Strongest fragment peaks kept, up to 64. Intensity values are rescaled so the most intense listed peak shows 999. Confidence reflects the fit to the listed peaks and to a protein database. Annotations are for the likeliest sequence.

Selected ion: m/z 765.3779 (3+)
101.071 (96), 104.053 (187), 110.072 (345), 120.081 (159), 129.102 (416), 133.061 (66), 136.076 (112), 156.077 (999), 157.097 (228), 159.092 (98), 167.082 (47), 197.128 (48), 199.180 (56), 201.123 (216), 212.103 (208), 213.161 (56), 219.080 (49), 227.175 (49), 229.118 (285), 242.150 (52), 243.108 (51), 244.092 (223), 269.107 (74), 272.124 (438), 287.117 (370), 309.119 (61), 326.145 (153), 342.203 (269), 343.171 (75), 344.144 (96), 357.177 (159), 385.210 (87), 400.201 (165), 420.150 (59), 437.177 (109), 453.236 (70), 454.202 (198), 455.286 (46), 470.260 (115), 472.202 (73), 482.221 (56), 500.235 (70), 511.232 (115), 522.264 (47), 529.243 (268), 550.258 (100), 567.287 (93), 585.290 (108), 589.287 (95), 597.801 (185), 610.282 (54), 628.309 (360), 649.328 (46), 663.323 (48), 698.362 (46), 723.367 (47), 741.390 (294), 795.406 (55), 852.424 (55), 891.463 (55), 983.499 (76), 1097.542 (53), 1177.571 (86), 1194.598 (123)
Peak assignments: 101.07 is imm(Q) | 104.05 is imm(M) | 110.07 is imm(H) | 129.10 is a2 | 156.08 is y1 | 157.10 is b2 | 199.18 is int LL-CO | 201.12 is int DL-CO | 212.10 is int PN | 213.16 is int LV | 227.18 is int LL | 229.12 is int DL | 242.15 is int QL | 243.11 is int NQ | 244.09 is int DQ | 269.11 is y2-H2O | 272.12 is b3 | 287.12 is y2 | 326.15 is int PNN | 342.20 is int LLD | 344.14 is int DLD | 357.18 is int LDQ | 385.21 is b4 | 400.20 is y3 | 454.20 is int PNNQ | 455.29 is int LVEL | 470.26 is int LDQL | 472.20 is int DLDQ | 482.22 is b5-H2O | 500.24 is b5 | 511.23 is y4-H2O | 529.24 is y4 | 567.29 is int PNNQL | 589.29 is y10-NH3^2+ | 597.80 is y10^2+ | 610.28 is b6-H2O | 628.31 is y5 | 663.32 is y11^2+ | 723.37 is b7-H2O | 852.42 is y7-NH3 | 983.50 is y8 | 1097.54 is y9 | 1177.57 is y10-NH3 | 1194.60 is y10
Proposed peptides:
1. GVDLDQLLDMPNNQLVELMH (confidence 0.99)
Modified residues: none; Elemental formula: C98H160N26O33S2; Calculated mass: 2293.1083 Da; Precursor mass error: +1.6 ppm; Backbone bonds with an ion: 13 of 19; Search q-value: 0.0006; Protein match: 40S ribosomal protein S15 (RpS15, Q7JZW2); Protein positions: 22-41; Neutral mass: 2293.112 Da

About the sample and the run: Source species: Drosophila melanogaster. Cleaved with trypsin. The instrument in this experiment was Q Exactive; ions were fragmented by HCD.